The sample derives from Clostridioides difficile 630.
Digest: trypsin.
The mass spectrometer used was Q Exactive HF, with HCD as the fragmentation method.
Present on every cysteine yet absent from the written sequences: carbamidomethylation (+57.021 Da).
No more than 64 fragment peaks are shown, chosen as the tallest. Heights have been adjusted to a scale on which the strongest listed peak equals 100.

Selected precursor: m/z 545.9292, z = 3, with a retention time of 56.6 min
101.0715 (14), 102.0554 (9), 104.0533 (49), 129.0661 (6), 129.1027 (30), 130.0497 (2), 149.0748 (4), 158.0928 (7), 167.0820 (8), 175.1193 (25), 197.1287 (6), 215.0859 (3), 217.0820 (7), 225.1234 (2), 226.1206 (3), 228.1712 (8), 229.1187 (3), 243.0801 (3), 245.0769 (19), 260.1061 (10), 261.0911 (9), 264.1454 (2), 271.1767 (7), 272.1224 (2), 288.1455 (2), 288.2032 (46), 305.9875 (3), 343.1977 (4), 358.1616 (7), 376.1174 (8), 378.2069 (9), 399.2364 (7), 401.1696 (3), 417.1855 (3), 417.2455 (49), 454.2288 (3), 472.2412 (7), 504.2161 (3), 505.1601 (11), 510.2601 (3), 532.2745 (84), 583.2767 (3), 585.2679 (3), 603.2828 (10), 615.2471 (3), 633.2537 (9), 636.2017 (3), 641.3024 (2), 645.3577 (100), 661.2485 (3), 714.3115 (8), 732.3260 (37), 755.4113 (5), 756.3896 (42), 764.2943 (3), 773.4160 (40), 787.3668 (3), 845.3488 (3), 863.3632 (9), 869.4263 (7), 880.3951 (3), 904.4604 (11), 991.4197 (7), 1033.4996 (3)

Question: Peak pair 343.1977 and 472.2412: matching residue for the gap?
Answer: Subtraction gives 129.0435, which matches the residue mass of glutamate (E) (129.0426).

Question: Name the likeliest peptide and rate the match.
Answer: VKDEMEMQLDELR
Match confidence: very strong, 98%

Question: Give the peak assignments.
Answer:
| m/z | ion |
|---|---|
| 645.3577 | y5 |
| 532.2745 | y4 |
| 417.2455 | y3 |
| 104.0533 | M immonium |
| 288.2032 | y2 |
| 756.3896 | y6-17 |
| 773.4160 | y6 |
| 732.3260 | b6 |
| 175.1193 | y1 |
| 245.0769 | int. DE |
| 101.0715 | Q immonium |
| 505.1601 | int. DEME |
| 904.4604 | y7 |
| 260.1061 | int. MQ |
| 603.2828 | b5 |
| 378.2069 | y6-18(2+) |
| 863.3632 | b7 |
| 102.0554 | E immonium |
| 261.0911 | int. EM |
| 228.1712 | b2 |
| 376.1174 | int. DEM |
| 714.3115 | b6-18 |
| 472.2412 | b4 |
| 217.0820 | int. DE-28 |
| 271.1767 | y2-17 |
| 991.4197 | b8 |
| 358.1616 | int. LDE |
| 158.0928 | y1-17 |
| 399.2364 | y3-18 |
| 755.4113 | y6-18 |
| 343.1977 | b3 |
| 229.1187 | int. LD |
| 845.3488 | b7-18 |
| 454.2288 | b4-18 |
| 243.0801 | int. EM-18 |
| 585.2679 | b5-18 |
| 1033.4996 | y8 |
| 504.2161 | int. KDEM |

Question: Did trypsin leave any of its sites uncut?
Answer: Missed cleavage count: 1; located after K2.

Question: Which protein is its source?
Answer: PTS system, glucose-like IIBC component (CD630_30890, Q184S5), residues 458 to 470.

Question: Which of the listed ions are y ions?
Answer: y1, y2, y3, y4, y5, y6, y7 and y8.

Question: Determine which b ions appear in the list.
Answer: b2, b3, b4, b5, b6, b7 and b8.